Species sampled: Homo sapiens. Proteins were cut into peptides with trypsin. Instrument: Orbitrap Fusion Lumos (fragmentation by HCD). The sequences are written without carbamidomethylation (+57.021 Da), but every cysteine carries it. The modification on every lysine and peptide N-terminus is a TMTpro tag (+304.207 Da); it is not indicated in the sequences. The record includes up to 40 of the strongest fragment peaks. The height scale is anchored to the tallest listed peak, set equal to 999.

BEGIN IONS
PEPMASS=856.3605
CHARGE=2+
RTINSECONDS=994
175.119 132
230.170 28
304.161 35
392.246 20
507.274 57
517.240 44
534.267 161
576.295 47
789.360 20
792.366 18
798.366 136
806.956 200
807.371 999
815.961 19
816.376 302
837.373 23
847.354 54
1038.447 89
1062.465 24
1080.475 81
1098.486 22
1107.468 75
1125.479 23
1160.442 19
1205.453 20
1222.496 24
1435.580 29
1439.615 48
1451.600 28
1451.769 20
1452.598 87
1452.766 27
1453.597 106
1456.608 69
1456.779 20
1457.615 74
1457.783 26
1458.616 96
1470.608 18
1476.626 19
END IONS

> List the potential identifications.
SDS(ph)GGSSSEPFDR
Conf.: 98%

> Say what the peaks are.
y_1 175.119, y_4 534.267, y_7 837.373, y_10 1038.447, y_11 1205.453, b_1 392.246, b_2 507.274, y_4-17 517.240, y_11-98 1107.468, y_12-98 1222.496, b_3-98 576.295, b_9-98 1080.475, b_9-18 1160.442, b_12-98 1439.615, precursor-98^2 807.371, precursor-18^2 847.354